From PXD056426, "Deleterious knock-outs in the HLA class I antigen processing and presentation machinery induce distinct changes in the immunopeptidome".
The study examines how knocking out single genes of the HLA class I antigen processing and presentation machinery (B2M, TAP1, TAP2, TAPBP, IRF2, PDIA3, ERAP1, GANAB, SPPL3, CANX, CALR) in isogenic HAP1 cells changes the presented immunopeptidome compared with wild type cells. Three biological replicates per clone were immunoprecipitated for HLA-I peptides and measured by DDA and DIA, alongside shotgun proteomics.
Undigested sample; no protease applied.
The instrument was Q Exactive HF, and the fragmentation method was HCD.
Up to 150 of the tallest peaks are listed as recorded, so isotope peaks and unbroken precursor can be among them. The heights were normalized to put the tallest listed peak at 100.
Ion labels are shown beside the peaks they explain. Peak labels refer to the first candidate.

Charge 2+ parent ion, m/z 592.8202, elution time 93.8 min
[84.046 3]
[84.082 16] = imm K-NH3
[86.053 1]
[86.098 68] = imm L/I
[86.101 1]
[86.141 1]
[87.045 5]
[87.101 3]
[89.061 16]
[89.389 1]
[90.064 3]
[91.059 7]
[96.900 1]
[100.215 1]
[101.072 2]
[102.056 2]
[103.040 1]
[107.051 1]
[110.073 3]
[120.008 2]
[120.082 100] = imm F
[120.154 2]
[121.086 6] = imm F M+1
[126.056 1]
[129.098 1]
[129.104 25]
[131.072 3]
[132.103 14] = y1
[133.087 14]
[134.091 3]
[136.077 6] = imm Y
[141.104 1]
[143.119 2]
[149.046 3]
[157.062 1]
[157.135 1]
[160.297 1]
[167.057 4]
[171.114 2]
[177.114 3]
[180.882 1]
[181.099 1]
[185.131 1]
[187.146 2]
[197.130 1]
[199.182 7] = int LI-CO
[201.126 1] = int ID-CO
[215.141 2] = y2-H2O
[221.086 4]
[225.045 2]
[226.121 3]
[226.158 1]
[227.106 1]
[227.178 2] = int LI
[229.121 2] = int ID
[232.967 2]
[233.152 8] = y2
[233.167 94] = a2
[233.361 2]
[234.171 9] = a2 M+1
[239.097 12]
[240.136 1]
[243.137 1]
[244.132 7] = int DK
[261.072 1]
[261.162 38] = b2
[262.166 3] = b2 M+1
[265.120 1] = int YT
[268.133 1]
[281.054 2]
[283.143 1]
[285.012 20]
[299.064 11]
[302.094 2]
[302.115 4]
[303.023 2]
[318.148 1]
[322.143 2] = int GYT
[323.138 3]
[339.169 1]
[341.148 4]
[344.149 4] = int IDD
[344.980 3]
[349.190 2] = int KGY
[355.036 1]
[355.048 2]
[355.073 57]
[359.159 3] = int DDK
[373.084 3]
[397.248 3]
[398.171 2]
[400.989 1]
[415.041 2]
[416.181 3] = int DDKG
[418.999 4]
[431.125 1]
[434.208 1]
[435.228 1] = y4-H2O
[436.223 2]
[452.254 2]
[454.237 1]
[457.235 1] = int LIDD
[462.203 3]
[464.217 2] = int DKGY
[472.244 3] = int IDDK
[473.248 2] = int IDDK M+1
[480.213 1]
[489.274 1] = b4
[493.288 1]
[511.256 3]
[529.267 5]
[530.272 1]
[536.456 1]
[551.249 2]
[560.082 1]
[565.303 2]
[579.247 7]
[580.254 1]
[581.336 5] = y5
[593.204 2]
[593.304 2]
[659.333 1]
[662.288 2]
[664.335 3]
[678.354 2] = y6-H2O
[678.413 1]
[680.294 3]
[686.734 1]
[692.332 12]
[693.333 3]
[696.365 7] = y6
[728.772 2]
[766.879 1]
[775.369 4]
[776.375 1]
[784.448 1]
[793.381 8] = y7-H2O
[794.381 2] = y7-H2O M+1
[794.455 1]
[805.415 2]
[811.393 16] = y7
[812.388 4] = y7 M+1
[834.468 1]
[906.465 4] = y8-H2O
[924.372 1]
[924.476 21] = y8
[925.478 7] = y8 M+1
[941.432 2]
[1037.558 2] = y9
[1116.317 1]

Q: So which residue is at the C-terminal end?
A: Leucine or isoleucine [L/I].

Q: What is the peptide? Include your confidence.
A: {"FLIDDKGYTL": "secure, 99%"}

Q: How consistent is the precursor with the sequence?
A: The mass error is +11.3 ppm, as the calculated m/z is 592.8135.

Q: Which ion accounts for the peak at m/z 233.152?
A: m/z 233.152 is assigned as y2, that is, the last 2 residues (TL), charge 1+.